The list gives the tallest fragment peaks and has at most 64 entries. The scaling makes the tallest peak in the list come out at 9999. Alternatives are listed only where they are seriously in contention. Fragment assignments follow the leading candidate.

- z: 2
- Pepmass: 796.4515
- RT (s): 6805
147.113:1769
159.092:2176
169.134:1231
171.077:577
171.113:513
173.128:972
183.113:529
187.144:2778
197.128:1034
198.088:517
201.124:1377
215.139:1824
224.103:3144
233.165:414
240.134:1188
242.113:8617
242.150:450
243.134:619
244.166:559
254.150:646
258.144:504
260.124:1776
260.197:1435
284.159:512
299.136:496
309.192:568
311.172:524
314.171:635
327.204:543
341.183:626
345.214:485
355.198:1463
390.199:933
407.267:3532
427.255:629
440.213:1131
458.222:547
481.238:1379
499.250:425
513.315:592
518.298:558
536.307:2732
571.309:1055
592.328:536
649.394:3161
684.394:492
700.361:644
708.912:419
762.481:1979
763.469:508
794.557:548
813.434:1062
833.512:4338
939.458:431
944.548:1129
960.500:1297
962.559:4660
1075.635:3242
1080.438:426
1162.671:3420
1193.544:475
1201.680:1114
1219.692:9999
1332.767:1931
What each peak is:
147.113 → y1 +K
260.197 → y2 +L
407.267 → y3 +F
536.307 → y4 +E
649.394 → y5 +L
762.481 → y6 +L
833.512 → y7 +A
962.559 → y8 +E
1075.635 → y9 +L
1162.671 → y10 +S
1219.692 → y11 +G
1332.767 → y12 +L
260.124 → b3 +AST
518.298 → y4-H2O
944.548 → y8-H2O
1201.680 → y11-H2O
708.912 → y13-NH3(2+)
242.113 → b3-H2O
355.198 → b4-H2O
499.250 → b6-H2O
171.113 → internal LG
173.128 → internal SL-CO
183.113 → internal SL-H2O
187.144 → internal TL-CO
197.128 → internal TL-H2O
201.124 → internal SL
215.139 → internal TL
240.134 → internal LGS-H2O
243.134 → internal LE
258.144 → internal LGS
314.171 → internal LEA
390.199 → internal LEF
427.255 → internal LEAL
Leading candidate: ASTLGSLEALLEFLK 99%
Calculated mass: 1590.8869 Da
Mass error: +1.0 ppm
Explained intensity: 74%
Backbone bonds with an ion: 12 of 14
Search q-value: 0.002
Measured neutral mass: 1590.888 Da

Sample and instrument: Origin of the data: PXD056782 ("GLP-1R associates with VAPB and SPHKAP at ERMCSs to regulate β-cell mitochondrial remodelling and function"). Sample organism: Rattus norvegicus. Experimental condition: material: beta cell line (insulinoma cells); extract: anti-FLAG co-immunoprecipitate, on-bead tryptic digest. Enzyme: trypsin. Acquisition: HCD on Q Exactive.